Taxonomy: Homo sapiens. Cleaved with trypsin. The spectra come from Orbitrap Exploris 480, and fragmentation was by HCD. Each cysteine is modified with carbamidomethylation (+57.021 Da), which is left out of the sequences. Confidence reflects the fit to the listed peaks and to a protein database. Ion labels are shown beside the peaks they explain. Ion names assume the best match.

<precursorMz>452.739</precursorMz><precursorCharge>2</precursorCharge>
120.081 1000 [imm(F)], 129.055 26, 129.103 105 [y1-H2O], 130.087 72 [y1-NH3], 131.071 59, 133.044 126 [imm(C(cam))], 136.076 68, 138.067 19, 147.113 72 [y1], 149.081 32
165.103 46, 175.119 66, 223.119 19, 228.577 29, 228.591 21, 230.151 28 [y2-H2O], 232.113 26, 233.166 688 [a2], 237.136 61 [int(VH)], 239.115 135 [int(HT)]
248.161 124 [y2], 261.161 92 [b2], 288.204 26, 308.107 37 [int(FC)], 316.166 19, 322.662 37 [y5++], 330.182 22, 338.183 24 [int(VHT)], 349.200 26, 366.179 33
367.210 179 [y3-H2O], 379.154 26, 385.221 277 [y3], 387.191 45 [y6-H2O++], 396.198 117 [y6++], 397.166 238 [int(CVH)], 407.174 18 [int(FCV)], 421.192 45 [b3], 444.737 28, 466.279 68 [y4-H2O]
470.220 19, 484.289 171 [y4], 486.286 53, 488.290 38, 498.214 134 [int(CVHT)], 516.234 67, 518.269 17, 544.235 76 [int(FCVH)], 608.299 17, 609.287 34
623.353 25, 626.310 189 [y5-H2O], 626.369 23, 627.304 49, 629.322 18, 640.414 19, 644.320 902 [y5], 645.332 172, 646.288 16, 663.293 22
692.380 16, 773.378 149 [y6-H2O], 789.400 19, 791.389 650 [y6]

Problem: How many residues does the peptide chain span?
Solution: A total of 7 residues.

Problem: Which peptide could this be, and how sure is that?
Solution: LFCVHTK (prob. 99%)

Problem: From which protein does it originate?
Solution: Enhancer of mRNA-decapping protein 4 (EDC4, Q6P2E9), residues 508 to 514.

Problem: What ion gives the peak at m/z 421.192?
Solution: The peak at m/z 421.192 is b3: the first 3 residues (LFC), charge 1+.